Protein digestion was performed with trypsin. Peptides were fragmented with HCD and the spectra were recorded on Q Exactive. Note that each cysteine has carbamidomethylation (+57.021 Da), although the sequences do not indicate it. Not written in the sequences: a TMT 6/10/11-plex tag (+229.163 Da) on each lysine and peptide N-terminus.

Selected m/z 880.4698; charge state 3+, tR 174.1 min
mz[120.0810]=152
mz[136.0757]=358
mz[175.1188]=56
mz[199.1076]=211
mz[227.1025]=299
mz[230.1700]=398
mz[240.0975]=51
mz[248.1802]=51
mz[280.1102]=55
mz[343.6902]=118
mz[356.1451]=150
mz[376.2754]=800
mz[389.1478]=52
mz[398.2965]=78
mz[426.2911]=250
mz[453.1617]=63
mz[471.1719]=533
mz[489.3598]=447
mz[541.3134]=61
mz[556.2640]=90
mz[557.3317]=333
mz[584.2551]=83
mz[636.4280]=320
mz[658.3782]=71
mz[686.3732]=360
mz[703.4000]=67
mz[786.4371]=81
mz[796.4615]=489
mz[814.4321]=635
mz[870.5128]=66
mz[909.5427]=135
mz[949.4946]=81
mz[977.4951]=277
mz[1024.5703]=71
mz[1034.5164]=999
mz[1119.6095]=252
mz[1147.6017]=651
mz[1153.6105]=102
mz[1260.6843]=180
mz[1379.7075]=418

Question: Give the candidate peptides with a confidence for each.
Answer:
* PVMEQYGLIPEEDICFIK (secure, 99%)

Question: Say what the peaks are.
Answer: 376.28 = y1+, 489.36 = y2+, 636.43 = y3+, 796.46 = y4+, 909.54 = y5+, 1024.57 = y6+, 1153.61 = y7+, 1379.71 = y9+, 426.29 = b2+, 557.33 = b3+, 686.37 = b4+, 814.43 = b5+, 977.50 = b6+, 1034.52 = b7+, 1147.60 = b8+, 1260.68 = b9+, 398.30 = a2+, 658.38 = a4+, 786.44 = a5+, 949.49 = a6+, 1119.61 = a8+, 199.11 = int(PE-CO), 227.10 = int(PE), 356.15 = int(PEE), 389.15 = int(MEQ), 471.17 = int(PEED), 584.26 = int(PEEDI), 120.08 = immonium F, 136.08 = immonium Y, 230.17 = tag ion

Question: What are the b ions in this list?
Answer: b2, b3, b4, b5, b6, b7, b8 and b9.